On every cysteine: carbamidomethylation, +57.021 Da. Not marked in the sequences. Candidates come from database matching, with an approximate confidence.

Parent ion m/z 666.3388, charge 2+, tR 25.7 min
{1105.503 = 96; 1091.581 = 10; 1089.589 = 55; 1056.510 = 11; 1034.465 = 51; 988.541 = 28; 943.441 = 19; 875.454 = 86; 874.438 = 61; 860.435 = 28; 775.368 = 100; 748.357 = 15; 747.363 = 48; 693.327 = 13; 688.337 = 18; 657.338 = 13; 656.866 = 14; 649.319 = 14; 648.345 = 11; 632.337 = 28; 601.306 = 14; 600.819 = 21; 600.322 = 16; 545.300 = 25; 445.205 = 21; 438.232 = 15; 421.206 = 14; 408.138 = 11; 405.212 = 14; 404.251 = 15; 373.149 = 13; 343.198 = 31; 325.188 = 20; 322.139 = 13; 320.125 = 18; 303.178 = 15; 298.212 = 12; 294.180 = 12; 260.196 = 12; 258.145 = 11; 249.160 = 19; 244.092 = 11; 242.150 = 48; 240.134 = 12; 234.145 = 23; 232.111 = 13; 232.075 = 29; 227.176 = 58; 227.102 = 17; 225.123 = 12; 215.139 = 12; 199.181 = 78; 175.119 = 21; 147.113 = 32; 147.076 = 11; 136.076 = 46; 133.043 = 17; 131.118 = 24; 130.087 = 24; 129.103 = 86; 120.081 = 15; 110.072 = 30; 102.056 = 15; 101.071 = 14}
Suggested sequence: LLACVSSRPGQSG, probability 0.99
Chemical formula: C54H94N18O19S
Error: -2.5 ppm
Intensity explained: 32%
Bonds covered: 7 of 12
Observed mass: 1330.663 Da
Order taken from the database: P9-G13
Peak identities: 101.071 (imm. Q), 133.043 (imm. C(cam)), 199.181 (a2), 227.176 (b2), 298.212 (b3), 445.205 (y5), 601.306 (y6), 657.338 (precursor-H2O(2+)), 688.337 (y7), 775.368 (y8), 874.438 (y9), 1034.465 (y10), 1105.503 (y11)

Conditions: The biological source of the sample is Actinia fragacea. Proteins were cut into peptides with trypsin. Fragmentation was carried out by HCD, with Q Exactive HF as the instrument.